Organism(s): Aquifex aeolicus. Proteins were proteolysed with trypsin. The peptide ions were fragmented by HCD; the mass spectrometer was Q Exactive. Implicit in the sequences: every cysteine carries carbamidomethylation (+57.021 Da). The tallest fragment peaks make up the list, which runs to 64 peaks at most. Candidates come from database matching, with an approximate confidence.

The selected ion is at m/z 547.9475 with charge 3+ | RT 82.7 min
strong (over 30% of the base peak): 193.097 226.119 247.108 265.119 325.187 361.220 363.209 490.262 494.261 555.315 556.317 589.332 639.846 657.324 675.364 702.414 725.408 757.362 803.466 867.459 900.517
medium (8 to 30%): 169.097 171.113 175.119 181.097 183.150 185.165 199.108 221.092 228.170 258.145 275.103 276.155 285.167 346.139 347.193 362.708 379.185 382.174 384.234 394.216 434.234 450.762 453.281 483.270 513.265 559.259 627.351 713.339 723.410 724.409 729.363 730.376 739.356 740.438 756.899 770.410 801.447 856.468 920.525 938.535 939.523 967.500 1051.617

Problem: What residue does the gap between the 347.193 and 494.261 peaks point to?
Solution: Gap of 147.068 observed, consistent with residue mass 147.068 for phenylalanine (F).

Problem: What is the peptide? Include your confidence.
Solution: EYAGRPTPLYFAEK 0.99

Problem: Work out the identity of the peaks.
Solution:
y2	276.155
y3	347.193
y4	494.261
y5	657.324
y6	770.410
y7	867.459
y7^2	434.234
y11^2	639.846
y12^2	675.364
y13^2	756.899
y2-H2O	258.145
b2-H2O	275.103
b3-H2O	346.139
b5-H2O	559.259
b7-H2O	757.362
b7-H2O^2	379.185
b9-H2O	967.500
b13-H2O^2	739.356
a2	265.119
internal-AGR	285.167
internal-YFA	382.174
Probable second peptide in the scan: KVPQVSTPTLVEVSR (3+), giving y1 175.119, b2 228.170, y3 361.220, b4 453.281, y4 490.262, y5 589.332, y6 702.414, y7 803.466, y8 900.517, b9 938.535, b10 1051.617